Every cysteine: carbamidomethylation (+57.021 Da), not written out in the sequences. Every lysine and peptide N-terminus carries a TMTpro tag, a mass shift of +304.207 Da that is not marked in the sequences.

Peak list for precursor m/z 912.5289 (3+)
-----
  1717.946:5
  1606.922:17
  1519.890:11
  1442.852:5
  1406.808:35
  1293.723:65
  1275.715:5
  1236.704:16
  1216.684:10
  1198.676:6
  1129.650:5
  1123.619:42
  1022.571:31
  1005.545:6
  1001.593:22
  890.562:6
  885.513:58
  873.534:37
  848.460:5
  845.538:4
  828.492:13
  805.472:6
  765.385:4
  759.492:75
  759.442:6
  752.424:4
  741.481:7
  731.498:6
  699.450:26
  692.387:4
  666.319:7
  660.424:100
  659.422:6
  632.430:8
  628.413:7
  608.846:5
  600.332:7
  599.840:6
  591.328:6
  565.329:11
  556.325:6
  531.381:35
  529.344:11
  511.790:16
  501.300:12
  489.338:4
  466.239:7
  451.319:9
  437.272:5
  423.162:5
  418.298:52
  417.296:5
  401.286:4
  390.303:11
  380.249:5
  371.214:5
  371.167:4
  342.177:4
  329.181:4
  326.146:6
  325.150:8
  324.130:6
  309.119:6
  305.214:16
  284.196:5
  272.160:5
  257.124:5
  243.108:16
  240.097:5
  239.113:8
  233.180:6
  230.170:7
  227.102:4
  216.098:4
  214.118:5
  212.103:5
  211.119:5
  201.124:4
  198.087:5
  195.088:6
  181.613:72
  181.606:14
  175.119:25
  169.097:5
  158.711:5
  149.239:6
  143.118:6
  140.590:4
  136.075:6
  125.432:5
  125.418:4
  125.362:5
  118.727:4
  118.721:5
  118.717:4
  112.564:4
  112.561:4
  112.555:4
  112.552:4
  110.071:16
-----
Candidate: LLEVNQQSLLGLTHGEAVQLLR
Match probability: 0.99
Modified residues: only the fixed ones
Theoretical neutral mass: 2734.5666 Da
Bonds covered: 20 of 21
Measured neutral mass: 2734.565 Da
Fragment ions:
mz,ion
175.119,y1
401.286,y3
529.344,y4
628.413,y5
699.450,y6
828.492,y7
885.513,y8
1022.571,y9
511.790,y9^2+
1123.619,y10
1236.704,y11
1293.723,y12
1406.808,y13
1519.890,y14
1606.922,y15
418.298,b1
531.381,b2
660.424,b3
759.492,b4
873.534,b5
1001.593,b6
1129.650,b7
1216.684,b8
1442.852,b10
1005.545,y9-NH3
1275.715,y12-H2O
1717.946,y16-NH3
741.481,b4-H2O
1198.676,b8-H2O
390.303,a1
632.430,a3
731.498,a4
845.538,a5
195.088,internal HG
198.087,internal QS-H2O
201.124,internal SL
211.119,internal TH-CO
214.118,internal VN
216.098,internal QS
239.113,internal TH
243.108,internal NQ
257.124,internal QQ
272.160,internal GLT
284.196,internal LLG
324.130,internal HGE
329.181,internal QSL
342.177,internal VNQ
371.167,internal NQQ
110.071,imm H
305.214,whole tag

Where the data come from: Derived from Homo sapiens. Recorded for this sample: material: Merkel cell carcinoma cells. Proteolytic enzyme: trypsin. The mass spectrometer used was Orbitrap Eclipse, with HCD as the fragmentation method.